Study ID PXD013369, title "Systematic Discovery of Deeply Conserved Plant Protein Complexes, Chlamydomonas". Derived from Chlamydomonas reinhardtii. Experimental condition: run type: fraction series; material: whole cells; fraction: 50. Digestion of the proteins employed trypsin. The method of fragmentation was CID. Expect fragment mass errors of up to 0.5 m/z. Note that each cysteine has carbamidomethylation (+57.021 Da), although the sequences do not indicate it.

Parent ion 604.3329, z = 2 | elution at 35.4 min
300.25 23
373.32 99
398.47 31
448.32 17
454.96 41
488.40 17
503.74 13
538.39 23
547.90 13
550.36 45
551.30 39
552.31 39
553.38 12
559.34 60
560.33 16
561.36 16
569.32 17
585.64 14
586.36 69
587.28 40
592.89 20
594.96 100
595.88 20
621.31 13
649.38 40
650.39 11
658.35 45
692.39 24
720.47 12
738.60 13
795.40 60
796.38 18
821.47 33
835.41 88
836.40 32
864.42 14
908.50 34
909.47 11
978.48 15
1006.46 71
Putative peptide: IWIHVADPTR (99%)
Calculated mass: 1206.6509 Da
Precursor mass error: +0.3 ppm
Intensity explained: 55%
Cleavages seen: 7 of 9
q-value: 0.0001
Residues whose order the peaks leave open: P8-R10
Peak labels: {"b2": 300.25, "y3": 373.32, "y7^2": 398.47, "y8^2": 454.96, "y4": 488.40, "y9^2": 547.90, "b4": 550.36, "y5": 559.34, "y5+i": 560.33, "b5": 649.38, "b5+i": 650.39, "y6": 658.35, "a6": 692.39, "b6": 720.47, "y7": 795.40, "y7+i": 796.38, "b7": 835.41, "b7+i": 836.40, "y8": 908.50, "y8+i": 909.47}